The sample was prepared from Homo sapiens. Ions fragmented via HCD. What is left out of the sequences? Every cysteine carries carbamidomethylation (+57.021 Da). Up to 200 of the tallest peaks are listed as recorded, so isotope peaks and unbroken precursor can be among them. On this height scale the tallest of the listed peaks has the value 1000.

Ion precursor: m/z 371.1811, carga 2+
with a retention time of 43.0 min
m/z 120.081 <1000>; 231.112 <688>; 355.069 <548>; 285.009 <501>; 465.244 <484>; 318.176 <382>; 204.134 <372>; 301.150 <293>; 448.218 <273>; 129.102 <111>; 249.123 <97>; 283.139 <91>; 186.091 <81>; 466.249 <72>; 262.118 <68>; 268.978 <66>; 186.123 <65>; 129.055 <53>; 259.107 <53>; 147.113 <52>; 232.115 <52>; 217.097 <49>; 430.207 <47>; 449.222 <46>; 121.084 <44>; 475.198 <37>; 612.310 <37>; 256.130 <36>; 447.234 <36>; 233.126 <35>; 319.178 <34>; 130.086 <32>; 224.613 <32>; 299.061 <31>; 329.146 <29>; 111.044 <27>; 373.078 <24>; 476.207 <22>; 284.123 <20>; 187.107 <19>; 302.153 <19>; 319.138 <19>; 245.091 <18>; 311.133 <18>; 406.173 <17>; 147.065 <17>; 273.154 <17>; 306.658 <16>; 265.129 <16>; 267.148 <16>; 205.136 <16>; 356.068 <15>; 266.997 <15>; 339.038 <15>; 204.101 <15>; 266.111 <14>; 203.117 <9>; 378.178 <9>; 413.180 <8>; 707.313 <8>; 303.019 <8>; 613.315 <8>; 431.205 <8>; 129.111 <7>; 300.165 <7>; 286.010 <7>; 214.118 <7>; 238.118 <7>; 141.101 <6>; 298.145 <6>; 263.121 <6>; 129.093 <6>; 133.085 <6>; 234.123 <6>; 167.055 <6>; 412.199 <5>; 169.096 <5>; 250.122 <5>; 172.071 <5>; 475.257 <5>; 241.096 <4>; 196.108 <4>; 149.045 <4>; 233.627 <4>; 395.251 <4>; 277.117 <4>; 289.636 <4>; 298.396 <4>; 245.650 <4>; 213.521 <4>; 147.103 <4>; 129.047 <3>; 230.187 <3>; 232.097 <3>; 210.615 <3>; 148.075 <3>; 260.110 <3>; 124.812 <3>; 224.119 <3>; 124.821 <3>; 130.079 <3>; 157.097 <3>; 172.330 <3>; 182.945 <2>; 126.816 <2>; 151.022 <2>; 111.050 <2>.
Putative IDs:
1) EFFNGK, 99%
Molecular formula: C35H48N8O10 | Error: -2.3 ppm | Backbone bonds with an ion: 5 of 5 | Stretches of unproven order: none
Identified fragments: 120.081: Imm-F; 121.084: Imm-F M+1; 129.102: y1-H2O; 130.086: y1-NH3; 147.113: y1; 172.071: internal-NG; 186.123: y2-H2O; 187.107: y2-NH3; 204.134: y2; 205.136: y2 M+1; 224.613: y4-NH3^2+; 233.126: y4^2+; 233.627: y4^2+ M+1; 234.123: internal-FN-CO; 249.123: a2; 259.107: b2-H2O; 260.110: b2-H2O M+1; 262.118: internal-FN; 263.121: internal-FN M+1; 277.117: b2; 298.145: y5-NH3^2+; 300.165: y3-H2O; 301.150: y3-NH3; 302.153: y3-NH3 M+1; 306.658: y5^2+; 318.176: y3; 319.138: internal-FNG; 319.178: y3 M+1; 406.173: b3-H2O; 447.234: y4-H2O; 448.218: y4-NH3; 449.222: y4-NH3 M+1; 465.244: y4; 466.249: y4 M+1; 612.310: y5; 613.315: y5 M+1